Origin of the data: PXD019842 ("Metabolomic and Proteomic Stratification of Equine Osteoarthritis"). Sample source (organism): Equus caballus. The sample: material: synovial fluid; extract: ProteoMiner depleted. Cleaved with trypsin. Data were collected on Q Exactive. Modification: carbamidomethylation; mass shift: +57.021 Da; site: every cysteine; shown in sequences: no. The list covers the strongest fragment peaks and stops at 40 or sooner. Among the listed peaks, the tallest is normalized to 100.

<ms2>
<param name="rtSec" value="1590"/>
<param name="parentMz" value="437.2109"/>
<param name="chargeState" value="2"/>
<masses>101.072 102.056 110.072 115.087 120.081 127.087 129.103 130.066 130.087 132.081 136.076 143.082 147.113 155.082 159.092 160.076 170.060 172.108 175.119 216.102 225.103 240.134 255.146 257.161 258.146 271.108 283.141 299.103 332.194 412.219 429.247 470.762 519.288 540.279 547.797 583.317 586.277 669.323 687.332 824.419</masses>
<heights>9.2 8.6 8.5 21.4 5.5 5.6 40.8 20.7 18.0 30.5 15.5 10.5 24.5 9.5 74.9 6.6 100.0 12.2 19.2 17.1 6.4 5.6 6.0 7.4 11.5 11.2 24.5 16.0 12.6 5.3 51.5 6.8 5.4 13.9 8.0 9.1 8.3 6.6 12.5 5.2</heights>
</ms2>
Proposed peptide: WEEPGQK 99%
Molecular formula: C39H56N10O13; Error: +5.0 ppm; Matched intensity: 46%; Bond coverage: 4 of 6; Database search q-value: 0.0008; Source protein: Complement C3 (C3, A0A9L0RG95); Protein's organism: Equus caballus; Neutral mass: 872.407 Da
Fragment ions:
- 147.113: y1
- 332.194: y3
- 429.247: y4
- 687.332: y6
- 129.103: y1-H2O
- 130.087: y1-NH3
- 257.161: y2-H2O
- 258.146: y2-NH3
- 412.219: y4-NH3
- 540.279: y5-H2O
- 669.323: y6-H2O
- 283.141: internal PGQ
- 101.072: Imm-Q
- 102.056: Imm-E
- 159.092: Imm-W